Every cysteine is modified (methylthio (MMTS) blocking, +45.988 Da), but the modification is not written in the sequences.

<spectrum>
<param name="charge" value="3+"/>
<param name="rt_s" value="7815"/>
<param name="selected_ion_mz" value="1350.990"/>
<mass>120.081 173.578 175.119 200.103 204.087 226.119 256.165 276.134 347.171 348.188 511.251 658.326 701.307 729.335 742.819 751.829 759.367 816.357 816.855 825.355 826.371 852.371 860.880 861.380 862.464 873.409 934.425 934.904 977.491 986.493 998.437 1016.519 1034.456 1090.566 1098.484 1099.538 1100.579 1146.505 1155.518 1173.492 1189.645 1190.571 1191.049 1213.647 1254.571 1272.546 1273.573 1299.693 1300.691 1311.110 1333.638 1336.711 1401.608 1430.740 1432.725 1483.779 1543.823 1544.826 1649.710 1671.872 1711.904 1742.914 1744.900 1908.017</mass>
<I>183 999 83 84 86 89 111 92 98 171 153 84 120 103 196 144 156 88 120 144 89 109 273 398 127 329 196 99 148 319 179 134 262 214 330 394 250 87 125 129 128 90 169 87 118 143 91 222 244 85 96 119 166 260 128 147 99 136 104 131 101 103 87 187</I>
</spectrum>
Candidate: PEEVHHGEEEVETFAFQAEIAQLMSLIINTFYSNK
ID confidence: very strong
Chemical formula: C182H272N44O59S
Theoretical neutral mass: 4049.9357 Da
Intensity explained: 56%
Residues whose order the peaks leave open: P1-H6, G7-E10, A18-E19, S25-I27, S33-K35
Ion assignments: 348.188 [y3 +SNK]; 511.251 [y4 +Y]; 658.326 [y5 +F]; 759.367 [y6 +T]; 873.409 [y7 +N]; 986.493 [y8 +I]; 1299.693 [y11 +SLI]; 1430.740 [y12 +M]; 1543.823 [y13 +L]; 1671.872 [y14 +Q]; 1742.914 [y15 +A]; 729.335 [b6]; 1173.492 [b10]; 1272.546 [b11 +V]; 1401.608 [b12 +E]; 701.307 [b12 2+]; 751.829 [b13 2+ +T]; 1649.710 [b14 +F]; 825.355 [b14 2+]; 860.880 [b15 2+ +A]; 934.425 [b16 2+ +F]; 998.437 [b17 2+ +Q]; 1098.484 [b19 2+ +AE]; 1254.571 [b22 2+ +IAQ]; 1311.110 [b23 2+ +L]; 742.819 [b13-H2O 2+]; 816.357 [b14-H2O 2+]; 1146.505 [b20-NH3 2+]; 200.103 [int(QA)]; 276.134 [int(FQ)]; 347.171 [int(AFQ)]; 120.081 [Imm-F]; 816.855 [b14-H2O 2+ isotope]; 861.380 [b15 2+ isotope]; 1300.691 [y11 isotope]; 1544.826 [y13 isotope]

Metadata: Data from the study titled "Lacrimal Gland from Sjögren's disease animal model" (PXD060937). The origin of the sample is Mus musculus. Proteolysis was carried out with trypsin. Peptides were fragmented with HCD and the spectra were recorded on Orbitrap Fusion ETD.